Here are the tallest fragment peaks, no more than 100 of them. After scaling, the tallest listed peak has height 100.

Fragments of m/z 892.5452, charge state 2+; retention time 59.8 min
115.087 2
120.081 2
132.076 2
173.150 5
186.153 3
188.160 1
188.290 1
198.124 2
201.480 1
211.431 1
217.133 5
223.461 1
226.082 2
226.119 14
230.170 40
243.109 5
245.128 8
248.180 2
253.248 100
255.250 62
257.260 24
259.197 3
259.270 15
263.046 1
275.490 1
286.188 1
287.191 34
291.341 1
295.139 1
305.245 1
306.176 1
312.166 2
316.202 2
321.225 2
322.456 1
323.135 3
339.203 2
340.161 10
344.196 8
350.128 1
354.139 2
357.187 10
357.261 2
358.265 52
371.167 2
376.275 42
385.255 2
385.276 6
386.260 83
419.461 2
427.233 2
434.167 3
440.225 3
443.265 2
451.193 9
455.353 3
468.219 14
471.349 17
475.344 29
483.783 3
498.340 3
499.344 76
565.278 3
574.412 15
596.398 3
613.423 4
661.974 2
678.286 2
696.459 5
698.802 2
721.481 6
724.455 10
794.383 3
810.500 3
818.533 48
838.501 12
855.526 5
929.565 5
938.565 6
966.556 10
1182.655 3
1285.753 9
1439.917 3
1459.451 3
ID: (tmt)-GVLPQNQPFVVK(tmt)
Conf.: 99%
Theoretical neutral mass: 1783.0762 Da
Precursor mass error: -0.2 ppm
Matched intensity: 64%
Cleavages seen: 11 of 11
Residues the ladder does not order: none
Peak annotations: b2 (386.260); b3 (499.344); a2 (358.265); y5 (818.533); y1 (376.275); intact tag (230.170); b1 (287.191); y2 (475.344); a3 (471.349); y3 (574.412); internal PQNQ (468.219); internal PQ (226.119); b6 (838.501); b7 (966.556); internal PQN (340.161); b5 (724.455); y9 (1285.753); internal PFV (344.196); internal PF (245.128); y4 (721.481); a7 (938.565); internal PF-CO (217.133); y6-NH3 (929.565); internal QN (243.109); a5 (696.459); a6 (810.500); a1 (259.197); b4 (596.398); internal QNQ (371.167); internal PQ-CO (198.124); immonium F (120.081); internal PFVV (443.265); internal LPQ (339.203)

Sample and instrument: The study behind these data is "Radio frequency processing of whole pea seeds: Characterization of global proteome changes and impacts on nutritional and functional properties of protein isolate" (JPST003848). Taxon: Lathyrus oleraceus subsp. oleraceus. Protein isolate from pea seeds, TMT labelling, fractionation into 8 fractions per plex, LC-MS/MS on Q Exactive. Protease: trypsin. The instrument used was Q Exactive.